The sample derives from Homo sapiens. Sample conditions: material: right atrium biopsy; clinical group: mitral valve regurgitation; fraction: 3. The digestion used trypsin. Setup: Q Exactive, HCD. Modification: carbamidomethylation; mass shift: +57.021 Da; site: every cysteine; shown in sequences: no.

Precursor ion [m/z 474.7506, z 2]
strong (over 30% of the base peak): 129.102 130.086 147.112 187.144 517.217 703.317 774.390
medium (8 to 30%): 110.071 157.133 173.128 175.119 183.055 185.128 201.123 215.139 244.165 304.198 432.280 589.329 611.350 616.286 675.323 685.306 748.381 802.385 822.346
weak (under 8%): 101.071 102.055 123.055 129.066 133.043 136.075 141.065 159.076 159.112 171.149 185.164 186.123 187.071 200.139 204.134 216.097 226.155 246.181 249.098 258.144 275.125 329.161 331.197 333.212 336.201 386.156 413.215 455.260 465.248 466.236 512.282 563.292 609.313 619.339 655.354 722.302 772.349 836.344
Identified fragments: y1-H2O (129.102), y1-NH3 (130.086), y1 (147.112), y2 (246.181), y3 (333.212), y4 (432.280), precursor-NH3 2+ (466.236), b4 (517.217), b5 (616.286), a6 (675.323), b6-H2O (685.306), b6 (703.317), a7 (774.390), b7 (802.385)
First choice: MRNDVSVK
How sure: confident
Elemental formula: C38H69N13O13S
Precursor mass error: +0.8 ppm
Protein: Arfaptin-1 (ARFIP1, P53367)
Organism: Homo sapiens